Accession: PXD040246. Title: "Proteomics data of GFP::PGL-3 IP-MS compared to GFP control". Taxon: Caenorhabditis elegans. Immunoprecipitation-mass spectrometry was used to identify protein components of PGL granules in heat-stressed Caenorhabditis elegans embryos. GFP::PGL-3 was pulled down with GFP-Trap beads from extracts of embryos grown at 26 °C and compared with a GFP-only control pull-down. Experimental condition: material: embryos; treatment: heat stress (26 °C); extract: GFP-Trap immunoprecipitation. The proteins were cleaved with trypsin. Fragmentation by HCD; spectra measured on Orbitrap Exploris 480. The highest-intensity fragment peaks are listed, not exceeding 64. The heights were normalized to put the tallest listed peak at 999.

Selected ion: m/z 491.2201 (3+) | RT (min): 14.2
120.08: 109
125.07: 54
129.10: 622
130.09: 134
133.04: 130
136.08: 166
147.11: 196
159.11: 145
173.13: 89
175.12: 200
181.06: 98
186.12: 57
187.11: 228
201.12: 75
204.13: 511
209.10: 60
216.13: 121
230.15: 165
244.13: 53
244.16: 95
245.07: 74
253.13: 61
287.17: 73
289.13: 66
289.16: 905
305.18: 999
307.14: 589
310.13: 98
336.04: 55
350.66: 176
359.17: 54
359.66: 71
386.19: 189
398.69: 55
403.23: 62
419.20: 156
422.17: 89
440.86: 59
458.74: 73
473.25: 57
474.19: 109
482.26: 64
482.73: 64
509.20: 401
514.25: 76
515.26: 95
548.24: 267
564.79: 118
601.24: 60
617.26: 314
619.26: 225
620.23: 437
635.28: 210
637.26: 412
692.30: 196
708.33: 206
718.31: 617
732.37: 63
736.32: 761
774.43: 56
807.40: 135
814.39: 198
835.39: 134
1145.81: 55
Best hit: RFDESTVQSDC[Carbamidomethyl]K
Confidence in the match: 0.99
Formula: C59H94N18O24S | Monoisotopic mass: 1470.6409 Da | Mass error: -1.7 ppm | Share of listed intensity explained: 50% | Backbone bonds with an ion: 9 of 11 | Protein match: Heat shock protein 70 (CELE_F44E5.4, G5ECU5) | Location: 77-88 | Stretches of unproven order: R1-D3
Fragment annotation:
imm. F 120.08
y1-H2O+ 129.10
y1-NH3+ 130.09
imm. C(cam) 133.04
y1+ 147.11
int. TV-CO 173.13
int. TV 201.12
int. DE 245.07
y2+ 307.14
y5-H2O++ 310.13
b3+ 419.20
y3+ 422.17
y4+ 509.20
b4+ 548.24
b5-H2O+ 617.26
y5-NH3+ 620.23
b5+ 635.28
y5+ 637.26
a6+ 708.33
b6-H2O+ 718.31
b6+ 736.32
a7+ 807.40
b7+ 835.39